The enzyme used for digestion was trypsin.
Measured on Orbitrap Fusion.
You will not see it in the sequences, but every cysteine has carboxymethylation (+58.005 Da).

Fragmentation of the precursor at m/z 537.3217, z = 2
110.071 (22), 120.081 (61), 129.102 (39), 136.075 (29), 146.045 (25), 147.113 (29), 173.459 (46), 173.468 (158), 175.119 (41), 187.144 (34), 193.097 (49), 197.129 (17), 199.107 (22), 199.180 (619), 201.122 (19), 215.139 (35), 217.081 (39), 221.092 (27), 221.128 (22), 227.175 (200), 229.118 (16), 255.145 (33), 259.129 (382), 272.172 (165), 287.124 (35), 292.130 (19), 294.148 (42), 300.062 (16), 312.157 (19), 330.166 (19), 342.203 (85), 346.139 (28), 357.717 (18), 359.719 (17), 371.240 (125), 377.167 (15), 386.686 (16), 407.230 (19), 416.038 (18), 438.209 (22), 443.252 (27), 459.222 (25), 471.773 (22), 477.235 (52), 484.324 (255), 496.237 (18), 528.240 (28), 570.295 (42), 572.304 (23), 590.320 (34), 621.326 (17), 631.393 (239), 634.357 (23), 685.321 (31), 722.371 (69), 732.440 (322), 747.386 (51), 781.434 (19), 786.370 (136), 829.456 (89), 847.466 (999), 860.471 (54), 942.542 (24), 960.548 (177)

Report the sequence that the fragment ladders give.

With m/z 537.3217 and charge 2+, the precursor has a neutral mass of 1072.629 Da.

Starting from water plus a proton (19.018), the y series reads from the C-terminus:
y1 175.119: +156.101 = R
y2 272.172: +97.053 = P
y3 371.240: +99.068 = V
y4 484.324: +113.084 = L/I
y5 631.393: +147.069 = F
y6 732.440: +101.047 = T
y7 847.466: +115.026 = D
y8 960.548: +113.082 = L/I
Step from the final y ion to the whole peptide (MH+): 113.09 = L/I

Starting from a proton (1.007), the b series reads from the N-terminus:
b2 227.175: +226.168 = tentatively L/I + L/I
b3 342.203: +115.028 = D
b4 443.252: +101.049 = T
b5 590.320: +147.068 = F

The match is the peptide ILDTFLVPR. Its calculated mass is 1072.628 Da. The masses do not tell L from I, so that choice is not read from the ladders.

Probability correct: 99%
Marked peaks:
mz,ion
847.466,y7
199.180,a2
732.440,y6
484.324,y4
631.393,y5
227.175,b2
960.548,y8
272.172,y2
371.240,y3
829.456,y7-H2O
342.203,b3
120.081,imm(F)
477.235,int LDTF
175.119,y1
217.081,int DT
590.320,b5
255.145,y2-NH3
443.252,b4
942.542,y8-H2O
572.304,b5-H2O
471.773,y8-H2O^2
201.122,int LD-CO
312.157,int LDT-H2O
330.166,int LDT
357.717,y6-H2O^2
197.129,int VP
229.118,int LD